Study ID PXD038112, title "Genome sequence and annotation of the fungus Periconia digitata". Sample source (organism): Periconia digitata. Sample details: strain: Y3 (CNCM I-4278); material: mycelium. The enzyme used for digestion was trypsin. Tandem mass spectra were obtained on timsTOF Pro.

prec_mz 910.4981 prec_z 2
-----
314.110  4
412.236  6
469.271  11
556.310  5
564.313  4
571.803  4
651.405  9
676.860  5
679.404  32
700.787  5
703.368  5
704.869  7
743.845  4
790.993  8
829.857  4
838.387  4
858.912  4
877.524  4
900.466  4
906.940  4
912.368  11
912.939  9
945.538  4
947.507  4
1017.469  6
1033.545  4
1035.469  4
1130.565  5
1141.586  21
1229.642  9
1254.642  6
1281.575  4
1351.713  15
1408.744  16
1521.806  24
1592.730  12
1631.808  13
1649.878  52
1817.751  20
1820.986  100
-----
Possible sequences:
#1 AVQIGPLPTGPVDGETIR 90%
Modifications: none | Chemical formula: C80H134N22O26 | Share of listed intensity explained: 40% | Cleavages seen: 7 of 17 | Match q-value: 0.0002 | Protein: Peptidase S54 rhomboid domain-containing protein (PDIGIT_LOCUS953, A0A9W4XK01) | Residues: 92-109 | Taxon: Periconia digitata | Observed mass: 1818.982 Da
Ion assignments:
- 469.27: b5
- 679.40: b7
- 704.87: y14 2+
- 877.52: b9
- 1141.59: y11
- 1254.64: y12
- 1351.71: y13
- 1408.74: y14
- 1521.81: y15
- 1649.88: y16